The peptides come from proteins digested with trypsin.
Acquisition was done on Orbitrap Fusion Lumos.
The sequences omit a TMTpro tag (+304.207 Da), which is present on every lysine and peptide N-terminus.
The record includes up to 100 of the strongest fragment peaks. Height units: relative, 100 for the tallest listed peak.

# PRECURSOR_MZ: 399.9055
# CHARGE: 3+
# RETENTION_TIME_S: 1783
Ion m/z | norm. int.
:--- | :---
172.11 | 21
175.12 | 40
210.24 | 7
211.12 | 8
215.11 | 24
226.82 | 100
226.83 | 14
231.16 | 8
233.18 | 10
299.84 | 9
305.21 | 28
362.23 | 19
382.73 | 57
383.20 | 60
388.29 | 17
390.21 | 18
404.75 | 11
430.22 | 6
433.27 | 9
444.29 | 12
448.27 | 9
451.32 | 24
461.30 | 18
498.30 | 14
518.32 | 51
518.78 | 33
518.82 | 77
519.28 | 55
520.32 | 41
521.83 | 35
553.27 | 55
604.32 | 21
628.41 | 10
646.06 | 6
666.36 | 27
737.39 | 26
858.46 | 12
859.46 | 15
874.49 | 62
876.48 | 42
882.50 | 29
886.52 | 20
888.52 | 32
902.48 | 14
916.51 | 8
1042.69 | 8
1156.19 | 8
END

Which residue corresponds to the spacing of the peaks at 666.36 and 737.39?
For a gap of 71.03, the match is alanine (A), with residue mass 71.04.

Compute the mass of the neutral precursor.
Neutral mass = 3 × (m/z − 1.00728) = 1196.695 Da.

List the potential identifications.
RAIYSQR
Match probability: 99%

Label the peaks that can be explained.
y1 (175.12) | b1++ (231.16) | intact tag (305.21) | y3 (390.21) | b4++ (404.75) | b5++ (448.27) | y4 (553.27) | b3-NH3 (628.41) | y5 (666.36) | y6 (737.39)

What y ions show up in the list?
y1, y3, y4, y5 and y6.

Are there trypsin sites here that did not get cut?
Number missed: 1, directly after R1.

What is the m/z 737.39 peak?
The ion observed at m/z 737.39 is y6. It represents the last 6 residues (AIYSQR), charge 1+.

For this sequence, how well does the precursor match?
Error -0.3 ppm vs. calculated m/z 399.9056.